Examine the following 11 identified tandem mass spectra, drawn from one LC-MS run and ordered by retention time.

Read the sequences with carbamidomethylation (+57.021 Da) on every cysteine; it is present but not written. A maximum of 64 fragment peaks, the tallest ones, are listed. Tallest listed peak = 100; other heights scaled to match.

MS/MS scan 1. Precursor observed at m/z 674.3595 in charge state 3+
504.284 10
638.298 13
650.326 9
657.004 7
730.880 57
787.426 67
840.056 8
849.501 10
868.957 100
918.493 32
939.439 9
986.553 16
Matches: {"ANVYLDSSGKHNKFAITR": "90%"}
Neutral mass: 2020.057 Da
Identified fragments: [(730.880, "y13(2+)"), (787.426, "y14(2+)"), (849.501, "y7"), (868.957, "y15(2+)"), (918.493, "y16(2+)"), (986.553, "y8")]

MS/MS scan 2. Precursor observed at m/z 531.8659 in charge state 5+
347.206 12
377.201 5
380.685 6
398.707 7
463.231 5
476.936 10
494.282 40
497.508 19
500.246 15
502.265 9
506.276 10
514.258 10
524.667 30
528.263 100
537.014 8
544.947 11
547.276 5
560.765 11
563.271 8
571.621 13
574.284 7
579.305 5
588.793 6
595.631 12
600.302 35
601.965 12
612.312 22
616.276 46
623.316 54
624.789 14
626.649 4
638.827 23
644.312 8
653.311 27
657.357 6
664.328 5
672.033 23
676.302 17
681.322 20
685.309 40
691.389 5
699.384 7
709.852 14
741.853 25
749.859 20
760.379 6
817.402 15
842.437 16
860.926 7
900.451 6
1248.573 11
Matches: {"EKHKGSFETIHIQDSTGHEFATR": "90%"}
Neutral mass: 2654.293 Da
Identified fragments: [(347.206, "y3"), (377.201, "b3-H2O"), (398.707, "b7-H2O(2+)"), (463.231, "b8-H2O(2+)"), (494.282, "y4"), (500.246, "y13(3+)"), (506.276, "b4-NH3"), (514.258, "b9-NH3(2+)"), (528.263, "p-H2O(5+)"), (560.765, "y10(2+)"), (571.621, "y15(3+)"), (579.305, "b10(2+)"), (616.276, "y11-NH3(2+)"), (623.316, "y5"), (624.789, "y11(2+)"), (638.827, "b11-H2O(2+)"), (681.322, "y12(2+)"), (749.859, "y13(2+)"), (760.379, "y6"), (817.402, "y7"), (860.926, "b15-NH3(2+)"), (900.451, "y8-H2O"), (1248.573, "y11")]

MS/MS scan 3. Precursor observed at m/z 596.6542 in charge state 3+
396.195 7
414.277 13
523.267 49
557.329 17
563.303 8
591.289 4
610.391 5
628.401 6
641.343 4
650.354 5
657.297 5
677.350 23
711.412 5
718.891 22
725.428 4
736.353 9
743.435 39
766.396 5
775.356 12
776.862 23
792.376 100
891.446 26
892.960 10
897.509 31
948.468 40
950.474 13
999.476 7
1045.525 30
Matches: {"SVKVTIDPGVDNSDTLK": "99%"}
Neutral mass: 1786.941 Da
Identified fragments: [(414.277, "b4"), (523.267, "y10(2+)"), (563.303, "y5"), (610.391, "b6-H2O"), (628.401, "b6"), (677.350, "y6"), (725.428, "b7-H2O"), (743.435, "b7"), (775.356, "y7-NH3"), (792.376, "y7"), (891.446, "y8"), (897.509, "b9"), (948.468, "y9"), (1045.525, "y10")]

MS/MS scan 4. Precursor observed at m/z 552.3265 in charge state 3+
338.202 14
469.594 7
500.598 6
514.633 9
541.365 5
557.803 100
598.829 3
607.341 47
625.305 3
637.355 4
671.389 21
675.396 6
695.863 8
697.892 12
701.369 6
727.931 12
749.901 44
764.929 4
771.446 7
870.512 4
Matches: {"ISLKVPAGVDSGSRLR": "90%"}
Neutral mass: 1653.958 Da
Identified fragments: [(338.202, "y6(2+)"), (514.633, "y15(3+)"), (557.803, "y11(2+)"), (598.829, "y12-NH3(2+)"), (607.341, "y12(2+)"), (671.389, "y13(2+)"), (675.396, "y6"), (727.931, "y14(2+)"), (771.446, "y15(2+)")]

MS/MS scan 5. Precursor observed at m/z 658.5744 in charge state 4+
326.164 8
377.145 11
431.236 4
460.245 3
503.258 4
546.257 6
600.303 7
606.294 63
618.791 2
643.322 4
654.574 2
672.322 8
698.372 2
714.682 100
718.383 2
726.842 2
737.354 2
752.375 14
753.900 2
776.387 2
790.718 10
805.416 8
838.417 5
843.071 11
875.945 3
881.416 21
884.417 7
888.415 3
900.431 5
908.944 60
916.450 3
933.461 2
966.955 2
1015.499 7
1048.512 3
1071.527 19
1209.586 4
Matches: {"NFDIPIDPRKEEEDQSSKDNVR": "90%"}
Neutral mass: 2630.268 Da
Identified fragments: [(377.145, "b3"), (503.258, "y4"), (606.294, "y15(3+)"), (714.682, "y18(3+)"), (718.383, "y6"), (752.375, "y19(3+)"), (790.718, "y20(3+)"), (805.416, "y7"), (900.431, "y15-NH3(2+)"), (908.944, "y15(2+)"), (916.450, "y8-NH3"), (933.461, "y8"), (1048.512, "y9"), (1071.527, "y18(2+)")]

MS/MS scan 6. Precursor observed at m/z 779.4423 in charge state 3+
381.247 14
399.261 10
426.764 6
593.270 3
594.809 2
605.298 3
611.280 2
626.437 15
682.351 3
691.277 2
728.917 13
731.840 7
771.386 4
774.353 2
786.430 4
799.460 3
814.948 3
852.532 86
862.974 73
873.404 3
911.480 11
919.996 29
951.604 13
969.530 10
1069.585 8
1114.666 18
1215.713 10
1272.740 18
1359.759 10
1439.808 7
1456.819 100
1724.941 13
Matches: {"VVTVVNPGNPSGTYVPEPLLKR": "99%"}
Neutral mass: 2335.305 Da
Identified fragments: [(381.247, "b4-H2O"), (399.261, "b4"), (605.298, "int(PSGTYV)"), (626.437, "y5"), (728.917, "y13(2+)"), (852.532, "y7"), (862.974, "y16(2+)"), (911.480, "y17-NH3(2+)"), (919.996, "y17(2+)"), (951.604, "y8"), (969.530, "y18(2+)"), (1069.585, "y20(2+)"), (1114.666, "y9"), (1215.713, "y10"), (1272.740, "y11"), (1359.759, "y12"), (1439.808, "y13-NH3"), (1456.819, "y13"), (1724.941, "y16")]

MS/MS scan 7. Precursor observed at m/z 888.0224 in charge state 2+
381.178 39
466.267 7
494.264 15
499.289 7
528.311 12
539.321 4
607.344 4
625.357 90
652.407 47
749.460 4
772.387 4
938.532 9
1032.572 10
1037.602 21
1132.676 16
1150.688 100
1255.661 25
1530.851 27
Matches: {"VLGTQPKLAELPPGEII": "90%"}
Neutral mass: 1774.030 Da
Identified fragments: [(381.178, "int(PPGE)"), (494.264, "int(PPGEI)"), (499.289, "b5"), (539.321, "int(PKLAE)"), (607.344, "y6-H2O"), (625.357, "y6"), (652.407, "int(PKLAEL)"), (938.532, "y9"), (1037.602, "b10"), (1132.676, "b11-H2O"), (1150.688, "b11"), (1530.851, "b15")]

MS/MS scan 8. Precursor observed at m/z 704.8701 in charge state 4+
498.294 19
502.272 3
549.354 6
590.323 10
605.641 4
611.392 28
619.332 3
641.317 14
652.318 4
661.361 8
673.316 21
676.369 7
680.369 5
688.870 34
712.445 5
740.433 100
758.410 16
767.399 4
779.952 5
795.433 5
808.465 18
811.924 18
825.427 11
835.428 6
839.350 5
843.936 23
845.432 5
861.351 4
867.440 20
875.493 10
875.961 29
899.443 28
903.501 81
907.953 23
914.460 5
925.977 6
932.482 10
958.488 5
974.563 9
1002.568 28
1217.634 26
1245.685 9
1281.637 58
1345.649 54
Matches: {"RDILLEYVQNVKPEFM[Oxidation]EM[Oxidation]FVKR": "90%"}
Neutral mass: 2815.451 Da
Identified fragments: [(502.272, "int(KPEF)"), (549.354, "y4"), (605.641, "y14(3+)"), (611.392, "b5"), (673.316, "y10(2+)"), (688.870, "p-CH4SO(4+)"), (740.433, "b6"), (811.924, "y13-CH4SO(2+)"), (825.427, "y6"), (835.428, "y13-NH3(2+)"), (843.936, "y13(2+)"), (875.961, "y14-CH4SO(2+)"), (899.443, "y14-NH3(2+)"), (903.501, "b7"), (907.953, "y14(2+)"), (1002.568, "b8"), (1281.637, "y10-CH4SO"), (1345.649, "y10")]

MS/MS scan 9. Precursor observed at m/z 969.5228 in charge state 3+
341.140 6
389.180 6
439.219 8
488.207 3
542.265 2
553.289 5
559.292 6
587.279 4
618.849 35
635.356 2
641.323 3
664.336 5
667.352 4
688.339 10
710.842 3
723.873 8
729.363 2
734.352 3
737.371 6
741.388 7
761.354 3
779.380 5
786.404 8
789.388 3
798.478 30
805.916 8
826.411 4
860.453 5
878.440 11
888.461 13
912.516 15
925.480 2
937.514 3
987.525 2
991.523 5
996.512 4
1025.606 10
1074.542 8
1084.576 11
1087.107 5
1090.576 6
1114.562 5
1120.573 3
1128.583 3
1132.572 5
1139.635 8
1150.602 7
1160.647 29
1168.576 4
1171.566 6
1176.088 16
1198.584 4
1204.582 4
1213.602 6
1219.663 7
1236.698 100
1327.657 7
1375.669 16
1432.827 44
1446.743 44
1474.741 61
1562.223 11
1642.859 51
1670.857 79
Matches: {"FGGPEVFELRENVPVPNLNPNEVLVK": "90%"}
Neutral mass: 2905.547 Da
Identified fragments: [(488.207, "b5"), (559.292, "a6"), (587.279, "b6"), (618.849, "y11(2+)"), (635.356, "int(PVPNLN)"), (688.339, "b12(2+)"), (729.363, "b13-NH3(2+)"), (734.352, "b7"), (786.404, "b14(2+)"), (798.478, "y7"), (912.516, "y8"), (1025.606, "y9"), (1087.107, "y19(2+)"), (1114.562, "b10-H2O"), (1132.572, "b10"), (1139.635, "y10"), (1160.647, "y20(2+)"), (1219.663, "y11-NH3"), (1236.698, "y11"), (1375.669, "b12"), (1432.827, "y13"), (1446.743, "a13"), (1474.741, "b13"), (1642.859, "a15"), (1670.857, "b15")]

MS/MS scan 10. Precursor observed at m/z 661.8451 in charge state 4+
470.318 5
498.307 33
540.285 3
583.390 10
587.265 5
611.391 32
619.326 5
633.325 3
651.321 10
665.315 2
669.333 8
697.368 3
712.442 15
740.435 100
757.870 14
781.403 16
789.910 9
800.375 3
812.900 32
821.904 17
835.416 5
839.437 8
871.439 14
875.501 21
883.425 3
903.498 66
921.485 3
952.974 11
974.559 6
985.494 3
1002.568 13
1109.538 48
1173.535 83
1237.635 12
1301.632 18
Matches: {"RDILLEYVQNVKPEFMEM[Oxidation]FVK": "98%"}
Neutral mass: 2643.351 Da
Identified fragments: [(498.307, "b4"), (540.285, "y4"), (587.265, "y9(2+)"), (611.391, "b5"), (651.321, "y10(2+)"), (669.333, "y5"), (712.442, "a6"), (740.435, "b6"), (757.870, "y12(2+)"), (789.910, "y13-CH4SO(2+)"), (800.375, "y6"), (812.900, "y13-H2O(2+)"), (821.904, "y13(2+)"), (839.437, "y14-CH4SO(2+)"), (871.439, "y14(2+)"), (875.501, "a7"), (903.498, "b7"), (952.974, "y15(2+)"), (1002.568, "b8"), (1109.538, "y9-CH4SO"), (1173.535, "y9"), (1237.635, "y10-CH4SO"), (1301.632, "y10")]

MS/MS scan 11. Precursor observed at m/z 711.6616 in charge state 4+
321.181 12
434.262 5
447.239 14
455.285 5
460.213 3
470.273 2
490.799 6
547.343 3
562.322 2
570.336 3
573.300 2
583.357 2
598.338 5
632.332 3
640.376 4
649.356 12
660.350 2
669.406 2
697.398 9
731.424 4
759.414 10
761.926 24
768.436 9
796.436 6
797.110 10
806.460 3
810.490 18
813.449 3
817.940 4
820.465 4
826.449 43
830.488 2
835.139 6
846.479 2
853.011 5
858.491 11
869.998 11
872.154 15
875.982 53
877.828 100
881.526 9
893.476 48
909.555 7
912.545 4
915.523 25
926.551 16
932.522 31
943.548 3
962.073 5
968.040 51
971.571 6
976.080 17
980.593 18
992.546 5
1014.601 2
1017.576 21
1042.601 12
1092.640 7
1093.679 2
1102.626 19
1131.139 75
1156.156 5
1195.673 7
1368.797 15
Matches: {"VIGANKGGLVALVEGLRGFVPFSQISSK": "99%"}
Neutral mass: 2842.617 Da
Identified fragments: [(321.181, "y3"), (434.262, "y4"), (447.239, "y8(2+)"), (455.285, "b10(2+)"), (490.799, "b11(2+)"), (547.343, "b12(2+)"), (562.322, "y5"), (583.357, "b6"), (632.332, "y6-NH3"), (640.376, "b7"), (649.356, "y6"), (669.406, "a8"), (697.398, "b8"), (761.926, "y14(2+)"), (810.490, "b9"), (817.940, "y15-NH3(2+)"), (826.449, "y15(2+)"), (835.139, "y24(3+)"), (853.011, "b18(2+)"), (875.982, "y16(2+)"), (877.828, "y26(3+)"), (893.476, "y8"), (909.555, "b10"), (915.523, "y27(3+)"), (926.551, "b19(2+)"), (932.522, "y17(2+)"), (968.040, "y18(2+)"), (976.080, "b20(2+)"), (980.593, "b11"), (992.546, "y9"), (1017.576, "y19(2+)"), (1093.679, "b12"), (1102.626, "y21(2+)"), (1131.139, "y22(2+)")]

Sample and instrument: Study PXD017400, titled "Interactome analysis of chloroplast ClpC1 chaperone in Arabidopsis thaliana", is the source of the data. The sample was prepared from Arabidopsis thaliana. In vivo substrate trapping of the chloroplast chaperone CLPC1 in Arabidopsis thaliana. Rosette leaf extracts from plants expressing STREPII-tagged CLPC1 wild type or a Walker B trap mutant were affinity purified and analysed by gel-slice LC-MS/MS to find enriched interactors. Sample conditions: material: rosette leaf, StrepTactin affinity eluate. Digest: trypsin. Recorded on Q Exactive.